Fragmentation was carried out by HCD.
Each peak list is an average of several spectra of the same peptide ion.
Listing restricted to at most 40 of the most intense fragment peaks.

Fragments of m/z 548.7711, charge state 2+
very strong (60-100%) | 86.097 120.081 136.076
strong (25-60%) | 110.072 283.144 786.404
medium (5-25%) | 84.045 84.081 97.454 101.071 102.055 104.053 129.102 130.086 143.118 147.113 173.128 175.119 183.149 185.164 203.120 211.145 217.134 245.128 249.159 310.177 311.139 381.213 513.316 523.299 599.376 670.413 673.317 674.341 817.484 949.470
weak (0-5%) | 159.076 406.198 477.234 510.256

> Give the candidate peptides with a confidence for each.
FYIYEAYK (99%)

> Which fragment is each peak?
147.113 (y1), 310.177 (y2), 381.213 (y3), 510.256 (y4), 673.317 (y5), 786.404 (y6), 949.470 (y7), 311.139 (b2), 129.102 (y1-H2O), 130.086 (y1-NH3), 283.144 (a2), 406.198 (internal IYE), 477.234 (internal IYEA), 84.045 (immonium E-H2O), 84.081 (immonium K-NH3), 86.097 (immonium L/I), 102.055 (immonium E), 120.081 (immonium F), 136.076 (immonium Y)

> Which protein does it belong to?
(4S)-4-hydroxy-5-phosphonooxypentane-2,3-dione isomerase (lsrG, P64461), residues 50 to 57.

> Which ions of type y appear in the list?
y1, y2, y3, y4, y5, y6 and y7.